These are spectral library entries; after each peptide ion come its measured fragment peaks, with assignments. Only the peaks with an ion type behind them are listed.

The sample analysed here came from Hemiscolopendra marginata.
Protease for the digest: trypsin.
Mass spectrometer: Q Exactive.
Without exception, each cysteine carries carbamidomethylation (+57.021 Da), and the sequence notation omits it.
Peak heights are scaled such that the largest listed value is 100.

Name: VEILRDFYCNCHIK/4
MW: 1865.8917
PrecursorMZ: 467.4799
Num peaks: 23
129.102 24 y1-H2O
130.086 24 y1-NH3
133.043 27 Imm-C(cam)
136.075 100 Imm-Y
147.112 19 y1
201.123 35 a2
223.155 5 internal-HI-CO
229.118 15 b2
251.150 8 internal-HI
260.195 9 y2
270.101 2 internal-CH-CO
275.080 4 internal-CN
298.096 9 internal-CH
385.219 2 internal-LRD
397.254 8 y3
411.178 4 internal-CHI
412.139 4 internal-NCH
498.300 8 internal-ILRD
557.281 9 y4
572.169 4 internal-CNCH
671.321 8 y5
814.327 3 y6-NH3
831.354 12 y6
Chance of being right: 99%